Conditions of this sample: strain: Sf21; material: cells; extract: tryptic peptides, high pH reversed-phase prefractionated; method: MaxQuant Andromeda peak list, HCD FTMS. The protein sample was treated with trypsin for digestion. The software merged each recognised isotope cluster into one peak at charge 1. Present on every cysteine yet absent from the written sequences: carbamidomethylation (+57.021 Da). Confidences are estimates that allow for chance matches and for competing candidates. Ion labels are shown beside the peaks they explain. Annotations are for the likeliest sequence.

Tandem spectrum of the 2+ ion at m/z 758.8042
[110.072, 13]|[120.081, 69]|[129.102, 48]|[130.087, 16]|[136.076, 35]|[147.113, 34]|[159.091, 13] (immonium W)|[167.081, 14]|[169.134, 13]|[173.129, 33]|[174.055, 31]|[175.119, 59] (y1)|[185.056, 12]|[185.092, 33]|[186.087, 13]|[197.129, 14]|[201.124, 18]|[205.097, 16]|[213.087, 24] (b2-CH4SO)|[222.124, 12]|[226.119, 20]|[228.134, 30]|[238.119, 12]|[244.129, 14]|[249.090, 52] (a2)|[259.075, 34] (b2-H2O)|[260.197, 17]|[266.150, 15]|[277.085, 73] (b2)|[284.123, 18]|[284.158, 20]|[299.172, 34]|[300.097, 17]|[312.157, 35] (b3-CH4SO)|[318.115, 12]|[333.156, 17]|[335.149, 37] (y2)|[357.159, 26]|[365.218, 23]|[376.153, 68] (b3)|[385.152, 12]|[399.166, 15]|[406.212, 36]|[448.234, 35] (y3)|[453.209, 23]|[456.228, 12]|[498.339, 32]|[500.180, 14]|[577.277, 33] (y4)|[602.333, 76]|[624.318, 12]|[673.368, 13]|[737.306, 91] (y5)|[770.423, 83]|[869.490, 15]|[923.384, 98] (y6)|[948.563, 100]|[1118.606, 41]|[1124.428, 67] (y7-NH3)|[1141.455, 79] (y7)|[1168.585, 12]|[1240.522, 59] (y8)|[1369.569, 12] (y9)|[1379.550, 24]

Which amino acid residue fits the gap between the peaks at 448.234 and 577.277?
Observed difference: 129.043. Matching residue: glutamate (E). Residue mass: 129.043.

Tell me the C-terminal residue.
That is arginine (R).

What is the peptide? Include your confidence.
M(+15.99)EVW(+31.99)WCELCR (prob. 0.90)

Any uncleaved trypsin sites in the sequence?
The peptide contains none.

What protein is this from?
Zinc finger protein on ecdysone puffs isoform X2 (LOC118273405, A0A9R0DAM3, Spodoptera frugiperda), residues 503 to 512; the same sequence is also encoded elsewhere (other genes: 2).

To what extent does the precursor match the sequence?
Calculated m/z 758.8045 implies an error of -0.4 ppm.

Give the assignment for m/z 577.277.
The signal at m/z 577.277 is annotated y4: the last 4 residues (ELCR), charge 1+.